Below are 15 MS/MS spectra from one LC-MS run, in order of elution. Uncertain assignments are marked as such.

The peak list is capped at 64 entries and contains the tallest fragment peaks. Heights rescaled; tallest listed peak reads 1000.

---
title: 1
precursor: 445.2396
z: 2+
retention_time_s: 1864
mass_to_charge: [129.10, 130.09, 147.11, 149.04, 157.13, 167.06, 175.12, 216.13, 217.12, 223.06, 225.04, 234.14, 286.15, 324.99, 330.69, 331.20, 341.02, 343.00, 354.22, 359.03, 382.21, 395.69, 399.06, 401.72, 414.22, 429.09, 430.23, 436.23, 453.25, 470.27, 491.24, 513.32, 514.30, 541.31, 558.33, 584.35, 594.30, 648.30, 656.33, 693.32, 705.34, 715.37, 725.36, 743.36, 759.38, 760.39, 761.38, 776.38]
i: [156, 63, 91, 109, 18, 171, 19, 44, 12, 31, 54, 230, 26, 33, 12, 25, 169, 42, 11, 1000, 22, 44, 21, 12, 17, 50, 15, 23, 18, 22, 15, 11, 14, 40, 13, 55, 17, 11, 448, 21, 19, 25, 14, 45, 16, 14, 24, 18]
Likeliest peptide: (fo)-TRLAADSK
Probability: 0.75
Other candidates: T(fo)RLAADSK (0.10)
Peak assignments under the best match: [(129.10, "y1-18"), (130.09, "y1-17"), (147.11, "y1"), (216.13, "y2-18"), (217.12, "y2-17"), (234.14, "y2"), (286.15, "b2"), (382.21, "b3-17"), (436.23, "precursor-18(2+)"), (453.25, "b4-17"), (470.27, "b4"), (491.24, "y5"), (513.32, "a5"), (541.31, "b5"), (656.33, "b6"), (715.37, "a7"), (725.36, "b7-18"), (743.36, "b7")]

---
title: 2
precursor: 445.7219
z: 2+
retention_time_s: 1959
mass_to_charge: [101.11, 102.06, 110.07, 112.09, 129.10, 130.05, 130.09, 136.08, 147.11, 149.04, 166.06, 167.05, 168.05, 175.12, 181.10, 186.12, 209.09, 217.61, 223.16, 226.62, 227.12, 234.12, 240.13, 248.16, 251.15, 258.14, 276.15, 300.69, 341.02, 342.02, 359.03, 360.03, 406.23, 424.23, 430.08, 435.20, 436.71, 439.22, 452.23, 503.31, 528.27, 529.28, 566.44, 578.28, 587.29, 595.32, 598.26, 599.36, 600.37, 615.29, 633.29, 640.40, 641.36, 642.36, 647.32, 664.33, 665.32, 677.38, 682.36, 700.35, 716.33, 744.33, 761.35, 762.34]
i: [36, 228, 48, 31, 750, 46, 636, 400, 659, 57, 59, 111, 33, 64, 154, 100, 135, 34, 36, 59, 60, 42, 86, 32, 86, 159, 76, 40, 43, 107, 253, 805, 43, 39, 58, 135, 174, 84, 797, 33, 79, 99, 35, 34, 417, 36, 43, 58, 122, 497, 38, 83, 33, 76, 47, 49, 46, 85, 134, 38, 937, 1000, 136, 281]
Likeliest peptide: (pyro)-EPSRYEK
Probability: 0.70
Other candidates: none
Peak assignments: [(101.11, "imm(K)"), (102.06, "imm(E)"), (112.09, "imm(R-17)"), (129.10, "y1-18"), (130.09, "y1-17"), (136.08, "imm(Y)"), (147.11, "y1"), (181.10, "a2"), (209.09, "b2"), (217.61, "b4-18(2+)"), (226.62, "b4(2+)"), (258.14, "y2-18"), (276.15, "y2"), (424.23, "a4"), (435.20, "b4-17"), (436.71, "precursor-18(2+)"), (439.22, "y3"), (452.23, "b4"), (587.29, "a5"), (595.32, "y4"), (598.26, "b5-17"), (615.29, "b5"), (664.33, "y5-18"), (665.32, "y5-17"), (682.36, "y5"), (716.33, "a6"), (744.33, "b6")]

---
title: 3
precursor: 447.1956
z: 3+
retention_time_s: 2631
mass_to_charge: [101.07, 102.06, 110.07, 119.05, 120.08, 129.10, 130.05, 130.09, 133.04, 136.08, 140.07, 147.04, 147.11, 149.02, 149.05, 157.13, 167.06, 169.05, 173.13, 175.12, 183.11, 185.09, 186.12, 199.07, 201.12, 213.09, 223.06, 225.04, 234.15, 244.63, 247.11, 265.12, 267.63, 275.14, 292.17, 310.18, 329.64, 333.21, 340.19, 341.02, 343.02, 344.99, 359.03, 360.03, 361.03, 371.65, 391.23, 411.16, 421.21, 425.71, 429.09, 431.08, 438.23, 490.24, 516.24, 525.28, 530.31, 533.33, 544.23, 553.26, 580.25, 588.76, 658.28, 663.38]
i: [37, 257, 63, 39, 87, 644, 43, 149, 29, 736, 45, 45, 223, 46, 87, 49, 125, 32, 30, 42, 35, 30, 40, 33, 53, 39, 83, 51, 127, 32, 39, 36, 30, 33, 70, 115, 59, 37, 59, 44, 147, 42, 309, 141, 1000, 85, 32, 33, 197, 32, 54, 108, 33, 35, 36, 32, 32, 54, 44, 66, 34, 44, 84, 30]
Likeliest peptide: YKVENEDQYK with an aluminium ion in place of three protons (+23.958 Da) (unlocalised)
Probability: 0.90
Other candidates: none
Peak assignments: [(101.07, "imm(Q)"), (102.06, "imm(E)"), (129.10, "y1-18"), (130.09, "y1-17"), (136.08, "imm(Y)"), (147.11, "y1"), (275.14, "b2-17"), (292.17, "b2"), (310.18, "y2"), (329.64, "b5(2+)"), (391.23, "b3"), (421.21, "y3-17"), (438.23, "y3"), (516.24, "a4"), (544.23, "b4"), (553.26, "y4"), (580.25, "y9-17(2+)"), (588.76, "y9(2+)"), (658.28, "b5")]

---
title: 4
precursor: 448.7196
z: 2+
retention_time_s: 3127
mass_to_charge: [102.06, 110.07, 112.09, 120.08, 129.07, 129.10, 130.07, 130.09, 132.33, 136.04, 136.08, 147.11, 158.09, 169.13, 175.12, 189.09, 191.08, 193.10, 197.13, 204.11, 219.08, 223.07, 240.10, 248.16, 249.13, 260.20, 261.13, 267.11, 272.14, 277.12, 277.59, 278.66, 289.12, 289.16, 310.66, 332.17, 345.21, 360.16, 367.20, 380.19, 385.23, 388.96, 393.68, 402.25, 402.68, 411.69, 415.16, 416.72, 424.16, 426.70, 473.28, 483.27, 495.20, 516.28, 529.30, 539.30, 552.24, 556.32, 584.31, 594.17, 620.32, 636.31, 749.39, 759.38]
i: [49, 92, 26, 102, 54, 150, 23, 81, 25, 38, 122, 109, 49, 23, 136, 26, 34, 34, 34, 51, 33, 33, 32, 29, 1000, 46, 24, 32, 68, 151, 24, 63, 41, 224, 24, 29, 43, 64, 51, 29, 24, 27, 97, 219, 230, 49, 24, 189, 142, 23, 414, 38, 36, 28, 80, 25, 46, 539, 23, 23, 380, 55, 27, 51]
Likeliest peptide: M(diox)IM(ox)ALGGR
Probability: 0.90
Other candidates: none
Modified residues: dioxidation on M1 and oxidation on M3
Mass error: -1.0 ppm
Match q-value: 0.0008
Stretches of unproven order: none
Peak assignments: [(112.09, "imm(R-17)"), (136.04, "a1"), (158.09, "y1-17"), (175.12, "y1"), (191.08, "int(M(ox)A-28)"), (219.08, "int(M(ox)A)"), (249.13, "a2"), (261.13, "int(IM(ox))"), (272.14, "y3-17"), (277.12, "b2"), (278.66, "y6-64(2+)"), (289.16, "y3"), (310.66, "y6(2+)"), (332.17, "int(IM(ox)A)"), (360.16, "b3-64"), (367.20, "y7(2+)"), (402.25, "y4"), (416.72, "precursor-64(2+)"), (424.16, "b3"), (473.28, "y5"), (495.20, "b4"), (556.32, "y6-64"), (620.32, "y6")]

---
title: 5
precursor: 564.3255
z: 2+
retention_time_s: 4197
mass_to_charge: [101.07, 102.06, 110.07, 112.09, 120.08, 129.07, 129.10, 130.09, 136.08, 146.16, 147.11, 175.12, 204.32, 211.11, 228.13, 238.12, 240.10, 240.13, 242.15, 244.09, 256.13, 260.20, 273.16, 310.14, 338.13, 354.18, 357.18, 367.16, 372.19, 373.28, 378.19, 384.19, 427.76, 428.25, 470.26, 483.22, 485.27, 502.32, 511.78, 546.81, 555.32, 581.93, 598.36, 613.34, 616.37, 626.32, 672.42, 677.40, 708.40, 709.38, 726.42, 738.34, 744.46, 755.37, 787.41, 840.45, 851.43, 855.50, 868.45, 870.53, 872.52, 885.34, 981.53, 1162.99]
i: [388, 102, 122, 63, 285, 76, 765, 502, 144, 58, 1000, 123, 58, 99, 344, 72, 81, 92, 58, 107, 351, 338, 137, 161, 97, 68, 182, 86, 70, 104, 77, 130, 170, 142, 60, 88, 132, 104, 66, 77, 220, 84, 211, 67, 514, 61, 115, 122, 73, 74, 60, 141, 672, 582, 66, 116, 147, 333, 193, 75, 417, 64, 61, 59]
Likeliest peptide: (fo)-NIQKNELLK
Probability: 0.85
Other candidates: none
Modified residues: formylation on the N-terminus
Mass error: +1.6 ppm
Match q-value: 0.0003
Stretches of unproven order: N1-I2
Peak assignments: [(101.07, "imm(Q)"), (102.06, "imm(E)"), (129.10, "y1-18"), (130.09, "y1-17"), (147.11, "y1"), (228.13, "a2"), (238.12, "b2-18"), (242.15, "int(IQ)"), (244.09, "int(NE)"), (256.13, "b2"), (260.20, "y2"), (354.18, "int(KNE-18)"), (357.18, "int(NEL)"), (367.16, "b3-17"), (372.19, "int(KNE)"), (373.28, "y3"), (378.19, "b6(2+)"), (384.19, "b3"), (427.76, "y7-18(2+)"), (428.25, "y7-17(2+)"), (470.26, "int(NELL)"), (485.27, "int(KNEL)"), (502.32, "y4"), (555.32, "precursor-18(2+)"), (598.36, "y5-18"), (616.37, "y5"), (626.32, "b5"), (738.34, "b6-17"), (744.46, "y6"), (755.37, "b6"), (840.45, "a7"), (851.43, "b7-17"), (855.50, "y7-17"), (868.45, "b7"), (872.52, "y7"), (981.53, "b8")]

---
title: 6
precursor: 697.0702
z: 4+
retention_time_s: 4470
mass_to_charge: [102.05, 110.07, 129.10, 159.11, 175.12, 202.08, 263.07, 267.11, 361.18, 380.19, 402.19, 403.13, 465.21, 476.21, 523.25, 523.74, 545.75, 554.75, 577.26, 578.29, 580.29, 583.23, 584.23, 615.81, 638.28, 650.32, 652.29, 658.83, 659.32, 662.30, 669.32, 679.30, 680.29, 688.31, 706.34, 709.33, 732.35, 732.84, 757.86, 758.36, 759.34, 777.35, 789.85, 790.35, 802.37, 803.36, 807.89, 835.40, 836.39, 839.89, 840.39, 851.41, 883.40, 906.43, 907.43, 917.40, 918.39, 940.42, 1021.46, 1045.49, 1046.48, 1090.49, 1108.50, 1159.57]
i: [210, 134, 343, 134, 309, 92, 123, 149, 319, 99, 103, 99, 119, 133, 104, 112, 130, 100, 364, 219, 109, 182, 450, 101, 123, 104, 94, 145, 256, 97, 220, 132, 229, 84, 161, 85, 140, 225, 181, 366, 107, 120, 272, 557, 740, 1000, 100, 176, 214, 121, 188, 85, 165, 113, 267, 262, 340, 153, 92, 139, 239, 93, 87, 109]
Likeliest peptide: TPHEIQEANSVDM(ox)SALKDPQ(deam)TDADR
Probability: 0.95
Other candidates: none
Modified residues: oxidation on M13 and deamidation on Q20
Mass error: +0.3 ppm
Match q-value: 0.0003
Stretches of unproven order: T1-E4, P19-Q20, A23-D24
Peak assignments: [(102.05, "imm(E)"), (110.07, "imm(H)"), (175.12, "y1"), (202.08, "int(NS)"), (263.07, "int(DM(ox))"), (267.11, "int(HE)"), (361.18, "y3"), (380.19, "int(HEI)"), (402.19, "y7(2+)"), (465.21, "b4"), (476.21, "y4"), (523.74, "y9(2+)"), (545.75, "b10-17(2+)"), (577.26, "y5"), (578.29, "b5"), (580.29, "y10(2+)"), (615.81, "y11(2+)"), (650.32, "y12-18(2+)"), (652.29, "b12-18(2+)"), (659.32, "y12(2+)"), (706.34, "b6"), (732.84, "y13(2+)"), (758.36, "y14-64(2+)"), (790.35, "y14(2+)"), (803.36, "y7"), (807.89, "y15-64(2+)"), (835.40, "b7"), (839.89, "y15(2+)"), (840.39, "y15(2+) 13C"), (851.41, "y16-64(2+)"), (883.40, "y16(2+)"), (906.43, "b8"), (918.39, "y8"), (940.42, "y17(2+)"), (1046.48, "y9"), (1090.49, "b10-17"), (1159.57, "y10")]

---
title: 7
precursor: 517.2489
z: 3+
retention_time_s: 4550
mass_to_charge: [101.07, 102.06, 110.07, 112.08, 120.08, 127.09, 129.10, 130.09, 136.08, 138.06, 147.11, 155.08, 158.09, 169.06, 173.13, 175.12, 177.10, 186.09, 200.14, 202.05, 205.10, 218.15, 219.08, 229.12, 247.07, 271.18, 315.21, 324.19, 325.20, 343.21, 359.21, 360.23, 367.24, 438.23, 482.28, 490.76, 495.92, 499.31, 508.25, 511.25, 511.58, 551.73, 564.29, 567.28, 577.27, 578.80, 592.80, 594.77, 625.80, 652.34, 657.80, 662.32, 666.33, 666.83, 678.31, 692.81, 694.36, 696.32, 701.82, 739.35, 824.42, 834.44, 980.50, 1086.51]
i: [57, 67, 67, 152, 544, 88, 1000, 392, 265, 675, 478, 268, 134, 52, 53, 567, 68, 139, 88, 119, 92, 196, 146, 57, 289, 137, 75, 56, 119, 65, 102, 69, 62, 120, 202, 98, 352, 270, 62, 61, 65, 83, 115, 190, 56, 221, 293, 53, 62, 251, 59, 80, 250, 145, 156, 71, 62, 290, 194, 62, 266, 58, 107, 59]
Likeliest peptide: AM(ox)FGFK(fo)KEEGYAK
Probability: 0.85
Other candidates: none
Modified residues: oxidation on M2 and formylation on K6
Mass error: -2.2 ppm
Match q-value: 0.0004
Stretches of unproven order: A1-M2, G10-Y11
Peak assignments: [(102.06, "imm(E)"), (120.08, "imm(F)"), (129.10, "y1-18"), (130.09, "y1-17"), (136.08, "imm(Y)"), (147.11, "y1"), (155.08, "b2-64"), (200.14, "y2-18"), (218.15, "y2"), (219.08, "b2"), (438.23, "y4"), (490.76, "y8(2+)"), (495.92, "precursor-64(3+)"), (508.25, "int(FGFK(fo))"), (511.25, "precursor-18(3+)"), (511.58, "precursor-17(3+)"), (564.29, "y9(2+)"), (567.28, "y5"), (592.80, "y10(2+)"), (666.33, "y11(2+)"), (678.31, "y6-18"), (696.32, "y6"), (824.42, "y7"), (980.50, "y8")]

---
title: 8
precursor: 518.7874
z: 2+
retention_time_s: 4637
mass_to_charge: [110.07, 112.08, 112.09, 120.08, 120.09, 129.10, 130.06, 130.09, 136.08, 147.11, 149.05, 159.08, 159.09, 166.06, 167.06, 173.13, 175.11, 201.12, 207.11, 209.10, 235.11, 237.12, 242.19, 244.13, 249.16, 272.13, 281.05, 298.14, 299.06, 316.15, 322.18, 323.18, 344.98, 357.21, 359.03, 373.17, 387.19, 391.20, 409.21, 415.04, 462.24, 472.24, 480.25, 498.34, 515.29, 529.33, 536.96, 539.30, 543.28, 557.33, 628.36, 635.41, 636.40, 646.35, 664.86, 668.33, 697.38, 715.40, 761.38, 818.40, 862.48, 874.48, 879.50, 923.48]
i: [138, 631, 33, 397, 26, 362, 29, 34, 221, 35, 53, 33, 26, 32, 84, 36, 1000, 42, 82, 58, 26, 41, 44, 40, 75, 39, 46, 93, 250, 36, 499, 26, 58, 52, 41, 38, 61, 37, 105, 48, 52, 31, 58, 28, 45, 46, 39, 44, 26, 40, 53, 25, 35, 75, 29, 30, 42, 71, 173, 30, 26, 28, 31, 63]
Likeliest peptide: unknown

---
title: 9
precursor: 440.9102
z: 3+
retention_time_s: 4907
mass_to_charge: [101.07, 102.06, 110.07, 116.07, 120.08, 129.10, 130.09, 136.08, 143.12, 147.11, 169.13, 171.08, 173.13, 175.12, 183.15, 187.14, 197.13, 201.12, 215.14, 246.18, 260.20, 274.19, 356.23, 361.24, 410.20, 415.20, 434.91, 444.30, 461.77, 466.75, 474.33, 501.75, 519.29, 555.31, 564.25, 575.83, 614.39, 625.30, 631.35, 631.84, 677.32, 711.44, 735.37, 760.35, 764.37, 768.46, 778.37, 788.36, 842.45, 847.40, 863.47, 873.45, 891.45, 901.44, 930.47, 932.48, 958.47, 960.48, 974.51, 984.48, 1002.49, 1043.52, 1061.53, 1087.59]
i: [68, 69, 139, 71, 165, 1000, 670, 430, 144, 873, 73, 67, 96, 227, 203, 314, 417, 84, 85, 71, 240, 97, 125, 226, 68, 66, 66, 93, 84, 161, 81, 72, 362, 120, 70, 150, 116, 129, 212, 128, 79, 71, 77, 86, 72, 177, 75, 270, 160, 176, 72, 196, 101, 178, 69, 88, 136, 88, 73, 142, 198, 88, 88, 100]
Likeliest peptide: ST(-h2o)LDREYITLK
Probability: 0.50
Other candidates: S(-h2o)TLDREYITLK (0.40)
Peak assignments under the best match: [(102.06, "imm(E)"), (129.10, "y1-18"), (130.09, "y1-17"), (136.08, "imm(Y)"), (147.11, "y1"), (171.08, "b2"), (260.20, "y2"), (361.24, "y3"), (415.20, "b7-18(2+)"), (434.91, "precursor-18(3+)"), (461.77, "y7(2+)"), (474.33, "y4"), (519.29, "y8(2+)"), (575.83, "y9(2+)"), (847.40, "b7"), (932.48, "a8"), (960.48, "b8"), (1043.52, "b9-18"), (1061.53, "b9")]

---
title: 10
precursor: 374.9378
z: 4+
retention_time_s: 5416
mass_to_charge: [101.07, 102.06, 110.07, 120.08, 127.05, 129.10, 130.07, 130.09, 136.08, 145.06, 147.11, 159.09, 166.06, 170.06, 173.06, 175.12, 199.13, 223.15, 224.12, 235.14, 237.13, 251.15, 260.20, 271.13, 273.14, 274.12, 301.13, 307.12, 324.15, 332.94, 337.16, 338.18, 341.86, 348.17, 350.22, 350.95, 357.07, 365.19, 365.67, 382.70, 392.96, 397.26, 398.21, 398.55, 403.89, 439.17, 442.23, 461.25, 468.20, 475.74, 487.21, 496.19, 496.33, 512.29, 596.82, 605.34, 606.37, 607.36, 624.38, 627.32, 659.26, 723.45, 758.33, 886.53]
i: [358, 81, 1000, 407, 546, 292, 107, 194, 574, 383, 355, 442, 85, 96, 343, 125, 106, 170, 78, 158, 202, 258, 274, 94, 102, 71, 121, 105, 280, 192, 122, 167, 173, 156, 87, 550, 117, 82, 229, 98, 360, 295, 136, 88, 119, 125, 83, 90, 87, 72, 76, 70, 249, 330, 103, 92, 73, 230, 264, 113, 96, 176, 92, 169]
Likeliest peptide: N(deam)GDWHYVQVHIK
Probability: 0.95
Other candidates: none
Modified residues: deamidation on N1
Mass error: +0.9 ppm
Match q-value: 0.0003
Stretches of unproven order: N1-G2, H5-Y6
Peak assignments: [(101.07, "imm(Q)"), (110.07, "imm(H)"), (129.10, "y1-18"), (130.09, "y1-17"), (136.08, "imm(Y)"), (145.06, "a2"), (147.11, "y1"), (159.09, "imm(W)"), (173.06, "b2"), (199.13, "y3(2+)"), (223.15, "int(HI-28)"), (237.13, "int(VH)"), (251.15, "int(HI)"), (260.20, "y2"), (273.14, "int(HY-28)"), (301.13, "int(HY)"), (324.15, "int(WH)"), (341.86, "y8(3+)"), (350.22, "int(VHI)"), (365.19, "int(QVH)"), (397.26, "y3"), (403.89, "y9(3+)"), (439.17, "int(DWH)"), (442.23, "y10(3+)"), (487.21, "int(WHY)"), (496.19, "int(GDWH)"), (496.33, "y4"), (512.29, "y8(2+)"), (596.82, "y9-17(2+)"), (605.34, "y9(2+)"), (607.36, "y5-17"), (624.38, "y5"), (723.45, "y6")]

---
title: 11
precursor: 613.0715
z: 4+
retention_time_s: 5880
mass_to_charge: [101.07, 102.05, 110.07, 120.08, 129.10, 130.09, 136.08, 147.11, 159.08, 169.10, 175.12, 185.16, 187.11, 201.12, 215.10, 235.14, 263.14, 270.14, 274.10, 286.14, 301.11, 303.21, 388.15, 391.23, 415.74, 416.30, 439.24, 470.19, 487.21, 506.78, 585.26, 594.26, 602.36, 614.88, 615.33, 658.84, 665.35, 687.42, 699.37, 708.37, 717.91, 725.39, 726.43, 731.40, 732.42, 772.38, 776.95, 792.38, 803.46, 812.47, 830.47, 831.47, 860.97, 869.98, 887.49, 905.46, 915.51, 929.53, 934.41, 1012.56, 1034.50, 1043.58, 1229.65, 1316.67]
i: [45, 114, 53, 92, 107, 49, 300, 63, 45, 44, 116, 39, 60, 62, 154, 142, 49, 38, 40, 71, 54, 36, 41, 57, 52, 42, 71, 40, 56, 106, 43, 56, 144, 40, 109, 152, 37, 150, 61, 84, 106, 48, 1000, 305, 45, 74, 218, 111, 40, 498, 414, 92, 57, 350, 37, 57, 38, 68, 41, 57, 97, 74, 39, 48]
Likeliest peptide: VYTK(cam)ENLEVSGENVVEADLKR
Probability: 0.60
Other candidates: VYTKE(cam)NLEVSGENVVEADLKR (0.10)
Peak assignments under the best match: [(102.05, "imm(E)"), (136.08, "imm(Y)"), (169.10, "int(VS-18)"), (175.12, "y1"), (187.11, "int(VS)"), (235.14, "a2"), (263.14, "b2"), (274.10, "int(SGE)"), (301.11, "int(GEN)"), (303.21, "y2"), (388.15, "int(SGEN)"), (415.74, "y7(2+)"), (416.30, "y3"), (602.36, "y5"), (615.33, "y11(2+)"), (658.84, "y12(2+)"), (699.37, "y13-18(2+)"), (708.37, "y13(2+)"), (731.40, "y6"), (792.38, "b6"), (812.47, "y7-18"), (830.47, "y7"), (905.46, "b7"), (929.53, "y8"), (1034.50, "b8"), (1043.58, "y9"), (1229.65, "y11"), (1316.67, "y12")]

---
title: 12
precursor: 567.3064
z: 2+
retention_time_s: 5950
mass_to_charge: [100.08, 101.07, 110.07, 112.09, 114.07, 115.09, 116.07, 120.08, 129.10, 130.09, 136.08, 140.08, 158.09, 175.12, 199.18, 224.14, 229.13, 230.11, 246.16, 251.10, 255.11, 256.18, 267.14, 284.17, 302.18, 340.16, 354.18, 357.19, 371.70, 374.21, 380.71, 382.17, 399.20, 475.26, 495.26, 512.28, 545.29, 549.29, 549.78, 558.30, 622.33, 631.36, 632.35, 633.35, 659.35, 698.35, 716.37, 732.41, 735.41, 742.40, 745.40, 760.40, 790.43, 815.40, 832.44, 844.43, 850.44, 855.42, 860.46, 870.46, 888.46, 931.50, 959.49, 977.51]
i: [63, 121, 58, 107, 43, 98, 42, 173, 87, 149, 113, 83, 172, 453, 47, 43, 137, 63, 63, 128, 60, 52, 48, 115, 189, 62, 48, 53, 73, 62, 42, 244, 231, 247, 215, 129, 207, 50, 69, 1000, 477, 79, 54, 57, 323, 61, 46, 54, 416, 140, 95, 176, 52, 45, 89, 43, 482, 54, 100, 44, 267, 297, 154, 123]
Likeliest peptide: (fo)-VRDLFTQAR
Probability: 0.90
Other candidates: none
Modified residues: formylation on the N-terminus
Mass error: -0.6 ppm
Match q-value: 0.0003
Stretches of unproven order: V1-R2
Peak assignments: [(100.08, "a1"), (101.07, "imm(Q)"), (112.09, "imm(R-17)"), (120.08, "imm(F)"), (158.09, "y1-17"), (175.12, "y1"), (229.13, "y2-17"), (230.11, "int(TQ)"), (246.16, "y2"), (256.18, "a2"), (267.14, "b2-17"), (284.17, "b2"), (357.19, "y3-17"), (371.70, "b6-18(2+)"), (374.21, "y3"), (380.71, "b6(2+)"), (382.17, "b3-17"), (399.20, "b3"), (475.26, "y4"), (495.26, "b4-17"), (512.28, "b4"), (558.30, "precursor-18(2+)"), (622.33, "y5"), (631.36, "a5"), (659.35, "b5"), (732.41, "a6"), (735.41, "y6"), (742.40, "b6-18"), (760.40, "b6"), (832.44, "y7-18"), (850.44, "y7"), (860.46, "a7"), (870.46, "b7-18"), (888.46, "b7"), (931.50, "a8"), (959.49, "b8")]

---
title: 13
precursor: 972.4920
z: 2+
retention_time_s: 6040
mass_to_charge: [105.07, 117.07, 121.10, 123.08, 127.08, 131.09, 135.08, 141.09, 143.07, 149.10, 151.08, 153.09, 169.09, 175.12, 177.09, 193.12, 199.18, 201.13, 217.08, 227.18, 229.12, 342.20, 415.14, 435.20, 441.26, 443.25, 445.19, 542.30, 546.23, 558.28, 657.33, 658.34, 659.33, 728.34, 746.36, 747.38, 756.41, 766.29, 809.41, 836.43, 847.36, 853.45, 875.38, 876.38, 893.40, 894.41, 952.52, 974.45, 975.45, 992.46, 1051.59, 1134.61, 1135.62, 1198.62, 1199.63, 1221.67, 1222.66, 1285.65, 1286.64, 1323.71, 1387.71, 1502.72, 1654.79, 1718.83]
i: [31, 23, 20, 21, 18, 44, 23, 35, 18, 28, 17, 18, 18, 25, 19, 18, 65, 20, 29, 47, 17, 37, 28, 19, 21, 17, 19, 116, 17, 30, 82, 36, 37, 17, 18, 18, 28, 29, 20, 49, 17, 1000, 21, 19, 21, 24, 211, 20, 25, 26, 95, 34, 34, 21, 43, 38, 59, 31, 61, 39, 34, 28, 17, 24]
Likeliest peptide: LLDTDTSM(ox)VVPVDTH(ox)IR
Probability: 0.75
Other candidates: none
Peak assignments: [(175.12, "y1"), (199.18, "a2"), (217.08, "int(DT)"), (227.18, "b2"), (229.12, "int(LD)"), (342.20, "b3"), (441.26, "y3"), (443.25, "b4"), (445.19, "int(LDTD)"), (542.30, "y4"), (558.28, "b5"), (657.33, "y5"), (659.33, "b6"), (728.34, "b7-18"), (746.36, "b7"), (756.41, "y6"), (836.43, "y7-17"), (853.45, "y7"), (875.38, "b8-18"), (893.40, "b8"), (952.52, "y8"), (974.45, "b9-18"), (992.46, "b9"), (1051.59, "y9"), (1198.62, "y10"), (1221.67, "y11-64"), (1285.65, "y11")]

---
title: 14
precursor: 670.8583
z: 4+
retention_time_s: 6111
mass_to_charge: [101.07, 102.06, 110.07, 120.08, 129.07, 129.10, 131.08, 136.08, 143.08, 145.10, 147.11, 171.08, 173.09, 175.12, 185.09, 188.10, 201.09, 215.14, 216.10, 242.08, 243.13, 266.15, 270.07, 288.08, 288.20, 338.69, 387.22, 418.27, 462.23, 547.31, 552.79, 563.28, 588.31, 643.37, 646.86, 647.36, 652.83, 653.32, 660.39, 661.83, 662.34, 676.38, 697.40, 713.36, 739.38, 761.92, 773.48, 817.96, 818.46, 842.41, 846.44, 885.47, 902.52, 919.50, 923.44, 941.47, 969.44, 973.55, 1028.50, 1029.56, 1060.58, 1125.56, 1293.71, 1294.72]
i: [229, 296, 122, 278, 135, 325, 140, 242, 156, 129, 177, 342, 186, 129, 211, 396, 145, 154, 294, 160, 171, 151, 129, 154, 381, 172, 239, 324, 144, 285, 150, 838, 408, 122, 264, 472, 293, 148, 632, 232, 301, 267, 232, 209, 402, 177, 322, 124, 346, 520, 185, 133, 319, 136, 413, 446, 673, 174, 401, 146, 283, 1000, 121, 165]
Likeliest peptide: unidentified

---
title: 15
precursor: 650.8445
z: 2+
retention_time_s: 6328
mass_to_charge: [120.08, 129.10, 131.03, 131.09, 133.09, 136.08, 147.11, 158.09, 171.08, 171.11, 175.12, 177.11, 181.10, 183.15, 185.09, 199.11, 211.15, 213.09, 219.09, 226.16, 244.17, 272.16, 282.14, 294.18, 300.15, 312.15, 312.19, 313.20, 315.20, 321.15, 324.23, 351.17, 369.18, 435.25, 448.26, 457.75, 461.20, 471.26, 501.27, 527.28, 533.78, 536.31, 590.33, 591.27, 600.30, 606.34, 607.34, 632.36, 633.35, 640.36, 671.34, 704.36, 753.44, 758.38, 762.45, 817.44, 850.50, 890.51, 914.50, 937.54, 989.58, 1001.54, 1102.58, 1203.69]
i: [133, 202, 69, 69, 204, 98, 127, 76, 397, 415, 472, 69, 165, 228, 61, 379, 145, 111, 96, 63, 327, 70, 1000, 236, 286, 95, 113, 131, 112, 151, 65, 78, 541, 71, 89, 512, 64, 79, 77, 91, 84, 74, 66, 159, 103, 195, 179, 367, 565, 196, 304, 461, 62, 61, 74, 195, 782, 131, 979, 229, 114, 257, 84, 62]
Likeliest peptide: (fo)-GITSPILM(ox)EAPK
Probability: 0.85
Other candidates: none
Modified residues: formylation on the N-terminus and oxidation on M8
Mass error: +0.0 ppm
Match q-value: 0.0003
Stretches of unproven order: G1-I2, L7-E9
Peak assignments: [(129.10, "y1-18"), (147.11, "y1"), (171.11, "a2"), (181.10, "b2-18"), (183.15, "int(PI-28)"), (185.09, "int(SP)"), (199.11, "b2"), (211.15, "int(PI)"), (226.16, "y2-18"), (244.17, "y2"), (272.16, "a3"), (282.14, "b3-18"), (300.15, "b3"), (315.20, "y3"), (324.23, "int(PIL)"), (369.18, "b4-18"), (457.75, "y8(2+)"), (461.20, "int(LM(ox)EA)"), (471.26, "int(PILM(ox))"), (501.27, "y9(2+)"), (527.28, "y5-64"), (600.30, "int(PILM(ox)E)"), (640.36, "y6-64"), (671.34, "int(PILM(ox)EA)"), (704.36, "y6"), (817.44, "y7"), (850.50, "y8-64"), (914.50, "y8"), (937.54, "y9-64"), (1001.54, "y9"), (1102.58, "y10")]

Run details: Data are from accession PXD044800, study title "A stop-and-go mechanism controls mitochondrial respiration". Sampled organism(s): Saccharomyces cerevisiae. Mitochondria solubilised in digitonin for blue-native PAGE slices, or in Laemmli buffer for SDS-PAGE sections; in-gel tryptic digestion; nano-LC C18 reversed phase; Orbitrap Exploris 480, positive mode, data-dependent HCD MS/MS, label-free. Experimental condition: material: mitochondria. Proteolysis: trypsin. Source instrument: Orbitrap Exploris 480.